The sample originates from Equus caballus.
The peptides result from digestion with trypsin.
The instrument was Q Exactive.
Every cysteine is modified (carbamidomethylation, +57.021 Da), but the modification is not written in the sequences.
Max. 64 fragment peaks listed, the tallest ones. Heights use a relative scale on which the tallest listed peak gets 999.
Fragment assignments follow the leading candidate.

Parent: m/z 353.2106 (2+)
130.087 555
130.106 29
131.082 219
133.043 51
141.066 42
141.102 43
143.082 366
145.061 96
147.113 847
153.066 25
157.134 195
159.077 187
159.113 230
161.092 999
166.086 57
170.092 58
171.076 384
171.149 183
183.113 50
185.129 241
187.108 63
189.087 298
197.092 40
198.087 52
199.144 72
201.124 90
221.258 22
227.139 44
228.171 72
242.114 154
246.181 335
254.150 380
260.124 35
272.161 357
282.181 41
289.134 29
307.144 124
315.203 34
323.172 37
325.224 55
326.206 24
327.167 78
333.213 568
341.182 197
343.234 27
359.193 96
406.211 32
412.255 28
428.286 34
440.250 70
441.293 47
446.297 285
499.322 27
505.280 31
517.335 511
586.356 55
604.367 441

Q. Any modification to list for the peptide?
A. No modifications to list.

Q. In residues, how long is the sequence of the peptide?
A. 7 residues in total.

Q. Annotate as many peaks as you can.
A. 147.113 -> y(1)+ +K | 246.181 -> y(2)+ +V | 333.213 -> y(3)+ +S | 446.297 -> y(4)+ +L | 517.335 -> y(5)+ +A | 604.367 -> y(6)+ +S | 189.087 -> b(2)+ +TS | 260.124 -> b(3)+ +A | 130.087 -> y(1)-NH3+ | 228.171 -> y(2)-H2O+ | 315.203 -> y(3)-H2O+ | 428.286 -> y(4)-H2O+ | 499.322 -> y(5)-H2O+ | 586.356 -> y(6)-H2O+ | 171.076 -> b(2)-H2O+ | 242.114 -> b(3)-H2O+ | 161.092 -> a(2)+ | 131.082 -> internal SA-CO | 141.066 -> internal SA-H2O | 157.134 -> internal AL-CO | 159.077 -> internal SA | 159.113 -> internal SV-CO | 183.113 -> internal LS-H2O | 185.129 -> internal AL | 187.108 -> internal SV | 201.124 -> internal LS | 254.150 -> internal SAL-H2O | 272.161 -> internal SAL | 359.193 -> internal SALS

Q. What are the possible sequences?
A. TSALSVK (confidence 99%)